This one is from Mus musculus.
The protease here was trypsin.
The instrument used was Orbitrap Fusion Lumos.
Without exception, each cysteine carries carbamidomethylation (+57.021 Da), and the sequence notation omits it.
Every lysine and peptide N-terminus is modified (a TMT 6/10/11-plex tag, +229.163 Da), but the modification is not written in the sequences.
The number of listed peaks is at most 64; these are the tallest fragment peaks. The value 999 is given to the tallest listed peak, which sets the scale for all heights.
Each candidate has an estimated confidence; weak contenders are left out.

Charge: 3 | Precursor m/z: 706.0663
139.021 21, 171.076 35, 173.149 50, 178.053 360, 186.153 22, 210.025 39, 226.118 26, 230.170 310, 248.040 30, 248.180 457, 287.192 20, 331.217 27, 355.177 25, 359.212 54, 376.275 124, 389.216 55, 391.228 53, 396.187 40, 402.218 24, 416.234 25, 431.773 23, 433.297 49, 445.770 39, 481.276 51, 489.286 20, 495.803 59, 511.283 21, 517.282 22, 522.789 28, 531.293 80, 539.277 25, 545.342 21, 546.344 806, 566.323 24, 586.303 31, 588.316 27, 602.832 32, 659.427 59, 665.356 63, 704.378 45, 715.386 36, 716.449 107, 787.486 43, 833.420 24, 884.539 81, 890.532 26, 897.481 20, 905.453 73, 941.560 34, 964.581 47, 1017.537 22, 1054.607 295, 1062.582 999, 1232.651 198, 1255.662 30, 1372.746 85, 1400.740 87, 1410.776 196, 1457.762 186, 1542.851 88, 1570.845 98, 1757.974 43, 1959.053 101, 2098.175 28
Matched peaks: none made
Peptide call: no confident match
Observed mass: 2115.177 Da